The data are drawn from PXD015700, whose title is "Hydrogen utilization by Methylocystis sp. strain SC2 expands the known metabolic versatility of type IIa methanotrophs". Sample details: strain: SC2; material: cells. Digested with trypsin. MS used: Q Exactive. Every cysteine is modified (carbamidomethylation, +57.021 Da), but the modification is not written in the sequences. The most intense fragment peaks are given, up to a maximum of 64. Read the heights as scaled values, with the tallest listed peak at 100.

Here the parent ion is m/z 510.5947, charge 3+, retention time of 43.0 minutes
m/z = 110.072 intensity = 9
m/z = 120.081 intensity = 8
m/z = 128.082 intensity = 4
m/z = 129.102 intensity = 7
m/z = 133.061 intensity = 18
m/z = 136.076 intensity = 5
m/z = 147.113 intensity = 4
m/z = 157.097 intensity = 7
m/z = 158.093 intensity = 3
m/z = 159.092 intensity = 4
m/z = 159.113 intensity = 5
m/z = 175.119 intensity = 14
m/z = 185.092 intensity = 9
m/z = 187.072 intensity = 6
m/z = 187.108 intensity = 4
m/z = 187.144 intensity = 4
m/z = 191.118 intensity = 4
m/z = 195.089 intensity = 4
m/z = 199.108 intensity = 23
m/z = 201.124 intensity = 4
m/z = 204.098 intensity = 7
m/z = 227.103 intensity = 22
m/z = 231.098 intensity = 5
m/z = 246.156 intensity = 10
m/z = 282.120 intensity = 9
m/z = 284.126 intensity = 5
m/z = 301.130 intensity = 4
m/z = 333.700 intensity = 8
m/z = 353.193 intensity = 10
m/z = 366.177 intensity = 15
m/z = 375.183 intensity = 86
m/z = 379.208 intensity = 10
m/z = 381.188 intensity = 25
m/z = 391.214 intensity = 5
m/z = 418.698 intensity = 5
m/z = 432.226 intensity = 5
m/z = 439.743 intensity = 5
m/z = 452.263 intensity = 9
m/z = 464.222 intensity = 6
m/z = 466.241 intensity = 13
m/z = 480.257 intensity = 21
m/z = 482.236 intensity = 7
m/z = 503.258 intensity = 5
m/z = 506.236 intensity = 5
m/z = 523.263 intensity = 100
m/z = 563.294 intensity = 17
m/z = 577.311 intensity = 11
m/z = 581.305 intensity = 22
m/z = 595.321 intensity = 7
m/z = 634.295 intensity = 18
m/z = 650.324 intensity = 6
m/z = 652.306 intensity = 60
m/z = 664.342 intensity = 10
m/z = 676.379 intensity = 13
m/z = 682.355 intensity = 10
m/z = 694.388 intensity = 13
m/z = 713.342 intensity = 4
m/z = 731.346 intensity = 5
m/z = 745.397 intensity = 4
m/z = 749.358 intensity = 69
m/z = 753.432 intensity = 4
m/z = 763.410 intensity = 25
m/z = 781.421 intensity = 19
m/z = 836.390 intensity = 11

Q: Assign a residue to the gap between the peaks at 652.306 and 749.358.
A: The observed gap, 97.052, agrees with the residue mass of proline (P), 97.053.

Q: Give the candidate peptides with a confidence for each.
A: VSGHVTISPEGSGFR - confident, 99%

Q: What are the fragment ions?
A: 110.072 -> imm H | 120.081 -> imm F | 157.097 -> internal SP-CO | 158.093 -> y1-NH3 | 159.113 -> a2 | 175.119 -> y1 | 185.092 -> internal SP | 187.072 -> internal EG | 187.108 -> b2 | 195.089 -> internal GH | 199.108 -> internal PE-CO | 201.124 -> internal VT | 227.103 -> internal PE | 282.120 -> internal SGH | 284.126 -> internal PEG | 353.193 -> a4 | 366.177 -> y7-H2O^2 | 375.183 -> y7^2 | 379.208 -> y3 | 381.188 -> b4 | 391.214 -> b8^2 | 418.698 -> y8^2 | 439.743 -> b9^2 | 452.263 -> a5 | 466.241 -> y4 | 480.257 -> b5 | 506.236 -> y5-NH3 | 523.263 -> y5 | 563.294 -> b6-H2O | 581.305 -> b6 | 634.295 -> y6-H2O | 652.306 -> y6 | 676.379 -> b7-H2O | 694.388 -> b7 | 731.346 -> y7-H2O | 749.358 -> y7 | 763.410 -> b8-H2O | 781.421 -> b8 | 836.390 -> y8

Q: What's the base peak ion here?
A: m/z 523.263 is due to y5, that is, the last 5 residues (GSGFR), charge 1+.